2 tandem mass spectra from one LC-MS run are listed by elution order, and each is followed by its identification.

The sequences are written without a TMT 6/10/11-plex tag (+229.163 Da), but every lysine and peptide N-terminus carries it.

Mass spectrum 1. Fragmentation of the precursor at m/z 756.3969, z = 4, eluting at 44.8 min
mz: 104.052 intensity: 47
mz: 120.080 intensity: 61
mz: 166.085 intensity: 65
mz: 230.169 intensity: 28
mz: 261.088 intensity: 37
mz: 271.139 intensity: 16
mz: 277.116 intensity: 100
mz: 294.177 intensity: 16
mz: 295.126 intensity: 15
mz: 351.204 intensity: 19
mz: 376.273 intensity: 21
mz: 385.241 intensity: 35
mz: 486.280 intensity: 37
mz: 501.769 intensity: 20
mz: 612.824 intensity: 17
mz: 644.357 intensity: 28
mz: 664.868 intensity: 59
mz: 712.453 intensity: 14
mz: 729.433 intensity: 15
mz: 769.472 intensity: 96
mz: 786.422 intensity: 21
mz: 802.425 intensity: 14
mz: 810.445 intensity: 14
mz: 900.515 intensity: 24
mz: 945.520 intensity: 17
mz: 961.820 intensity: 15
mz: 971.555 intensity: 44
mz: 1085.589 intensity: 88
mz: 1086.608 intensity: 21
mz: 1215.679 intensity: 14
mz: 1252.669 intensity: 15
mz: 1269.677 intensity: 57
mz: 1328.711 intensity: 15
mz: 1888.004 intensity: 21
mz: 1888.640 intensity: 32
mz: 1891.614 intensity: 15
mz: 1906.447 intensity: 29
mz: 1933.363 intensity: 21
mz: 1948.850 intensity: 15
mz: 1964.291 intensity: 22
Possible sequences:
1. LQVAAGMANPSPPVGPALGQQGVNIMEF, 0.90
Error: -1.1 ppm
Residues whose order the peaks leave open: L1-A5, P10-S11, P12-M26
Assigned peaks:
ion	m/z
imm(M)	104.052
imm(F)	120.080
y1	166.085
intact tag	230.169
int ME	261.088
int GVN	271.139
y2-H2O	277.116
y2	295.126
b5	712.453
b6	769.472
b7	900.515
b8	971.555
b9	1085.589
b11	1269.677

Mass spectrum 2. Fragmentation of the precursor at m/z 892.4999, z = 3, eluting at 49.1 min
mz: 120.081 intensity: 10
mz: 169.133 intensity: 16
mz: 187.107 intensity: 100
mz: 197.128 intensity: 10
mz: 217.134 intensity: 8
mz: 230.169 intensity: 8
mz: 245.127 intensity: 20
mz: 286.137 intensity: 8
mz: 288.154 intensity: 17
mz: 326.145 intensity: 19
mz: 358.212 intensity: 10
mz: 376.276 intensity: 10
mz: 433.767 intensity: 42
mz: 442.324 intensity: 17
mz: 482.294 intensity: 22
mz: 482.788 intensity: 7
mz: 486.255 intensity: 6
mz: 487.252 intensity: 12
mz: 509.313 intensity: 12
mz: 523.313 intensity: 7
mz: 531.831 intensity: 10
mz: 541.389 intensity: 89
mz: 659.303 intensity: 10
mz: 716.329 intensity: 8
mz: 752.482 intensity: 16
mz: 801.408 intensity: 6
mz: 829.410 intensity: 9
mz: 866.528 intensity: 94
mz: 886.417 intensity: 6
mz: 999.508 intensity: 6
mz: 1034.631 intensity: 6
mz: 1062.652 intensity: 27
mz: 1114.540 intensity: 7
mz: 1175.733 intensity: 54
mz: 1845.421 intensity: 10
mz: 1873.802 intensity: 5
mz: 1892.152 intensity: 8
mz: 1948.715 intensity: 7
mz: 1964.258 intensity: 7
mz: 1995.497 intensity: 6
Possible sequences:
1. LVVPNNPVIPFIEGDGIGIDVTPA, 0.90
Error: -0.2 ppm
Residues whose order the peaks leave open: L1-V2, P4-N5, P7-V8, P10-V21, P23-A24
Assigned peaks:
ion	m/z
imm(F)	120.081
int VP-CO	169.133
y2	187.107
int VP	197.128
int PF-CO	217.134
intact tag	230.169
int PF	245.127
int DGI	286.137
y3	288.154
int PNN	326.145
int IPF	358.212
b2	442.324
int PFIE	487.252
b3	541.389
int PFIEGD	659.303
b5	752.482
b6	866.528
b8	1062.652
b9	1175.733

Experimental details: Protein digestion was performed with trypsin. The experiment used HCD for fragmentation.